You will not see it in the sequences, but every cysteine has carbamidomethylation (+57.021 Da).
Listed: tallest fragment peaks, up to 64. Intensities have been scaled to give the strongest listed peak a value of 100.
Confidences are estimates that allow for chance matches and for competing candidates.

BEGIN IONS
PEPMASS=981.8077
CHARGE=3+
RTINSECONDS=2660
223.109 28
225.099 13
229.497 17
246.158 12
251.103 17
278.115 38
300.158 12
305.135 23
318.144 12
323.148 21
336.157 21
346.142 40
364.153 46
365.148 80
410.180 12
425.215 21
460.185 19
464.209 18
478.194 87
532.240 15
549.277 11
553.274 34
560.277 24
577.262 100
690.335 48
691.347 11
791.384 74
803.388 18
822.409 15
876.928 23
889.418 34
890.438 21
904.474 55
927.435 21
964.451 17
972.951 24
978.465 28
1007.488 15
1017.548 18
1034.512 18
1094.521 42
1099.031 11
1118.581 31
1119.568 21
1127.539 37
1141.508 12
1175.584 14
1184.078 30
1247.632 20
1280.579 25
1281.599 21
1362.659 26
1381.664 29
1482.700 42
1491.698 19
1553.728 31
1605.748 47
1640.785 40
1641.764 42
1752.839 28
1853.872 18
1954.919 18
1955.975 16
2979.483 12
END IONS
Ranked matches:
1. (+42.01)-ASYNVLGELTTFNEDETIITHQYSR, high
Chemical formula: C129H195N33O46 | Calculated mass: 2942.3934 Da | Precursor mass error: +2.7 ppm | Backbone bonds with an ion: 19 of 24 | Measured neutral mass: 2942.401 Da | Residues the ladder does not order: A1-Y3, T20-H21, Y23-R25
Interpreted peaks: 425.22 y3, 553.27 y4, 791.38 y6, 904.47 y7, 1017.55 y8, 1118.58 y9, 1247.63 y10, 1362.66 y11, 1491.70 y12, 1605.75 y13, 803.39 y13(2+), 1752.84 y14, 876.93 y14(2+), 1853.87 y15, 927.44 y15(2+), 1954.92 y16, 1034.51 y17(2+), 1099.03 y18(2+), 1127.54 y19(2+), 1184.08 y20(2+), 364.15 b3, 478.19 b4, 577.26 b5, 690.34 b6, 1175.58 y20-17(2+), 346.14 b3-18, 460.19 b4-18, 336.16 a3, 223.11 internal SY-28, 251.10 internal SY, 278.12 internal YN, 300.16 internal LGE, 365.15 internal SYN
Likely interfering peptide: NAHSATTWSGQYVGGAEAR, 2+, precursor 981.96. Ions: 246.16 y2, 323.15 b3, 410.18 b4, 560.28 y6, 822.41 y8, 1007.49 y10, 1094.52 y11, 1141.51 b11, 1482.70 y14, 1553.73 y15

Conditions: Protein digestion was performed with trypsin. Which fragmentation method? HCD.